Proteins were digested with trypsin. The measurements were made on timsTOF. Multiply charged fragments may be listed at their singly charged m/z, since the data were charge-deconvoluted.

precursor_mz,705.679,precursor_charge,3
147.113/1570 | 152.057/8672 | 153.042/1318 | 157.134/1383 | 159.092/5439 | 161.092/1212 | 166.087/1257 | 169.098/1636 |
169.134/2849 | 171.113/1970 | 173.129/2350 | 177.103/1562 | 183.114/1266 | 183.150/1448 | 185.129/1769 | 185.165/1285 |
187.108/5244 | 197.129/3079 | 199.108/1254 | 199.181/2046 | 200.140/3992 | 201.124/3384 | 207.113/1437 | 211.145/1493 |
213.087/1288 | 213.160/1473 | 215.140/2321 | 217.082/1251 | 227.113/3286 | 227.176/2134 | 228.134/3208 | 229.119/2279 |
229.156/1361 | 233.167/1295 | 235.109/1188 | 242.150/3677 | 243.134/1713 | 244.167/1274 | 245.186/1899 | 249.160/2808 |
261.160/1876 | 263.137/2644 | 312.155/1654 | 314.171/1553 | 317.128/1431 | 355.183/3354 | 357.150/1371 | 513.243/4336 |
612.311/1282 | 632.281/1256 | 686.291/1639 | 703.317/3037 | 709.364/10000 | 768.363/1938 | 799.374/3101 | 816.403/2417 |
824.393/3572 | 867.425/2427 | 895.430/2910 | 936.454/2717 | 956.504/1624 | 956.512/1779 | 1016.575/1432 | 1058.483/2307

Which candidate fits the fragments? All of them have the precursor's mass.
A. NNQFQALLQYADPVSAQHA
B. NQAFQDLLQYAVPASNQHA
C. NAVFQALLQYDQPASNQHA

A, NNQFQALLQYADPVSAQHA. Counting the matched b and y ions gives 12 for A, 2 for B and 2 for C.

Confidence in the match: near certain, 99%
Labelled peaks: 227.11 [y2] | 312.16 [int. DPV] | 355.18 [y7(2+)] | 357.15 [b3] | 513.24 [y5] | 612.31 [y6] | 632.28 [b5] | 686.29 [b6-NH3] | 703.32 [b6] | 709.36 [y7] | 799.37 [b7-NH3] | 816.40 [b7] | 824.39 [y8] | 895.43 [y9] | 1058.48 [y10]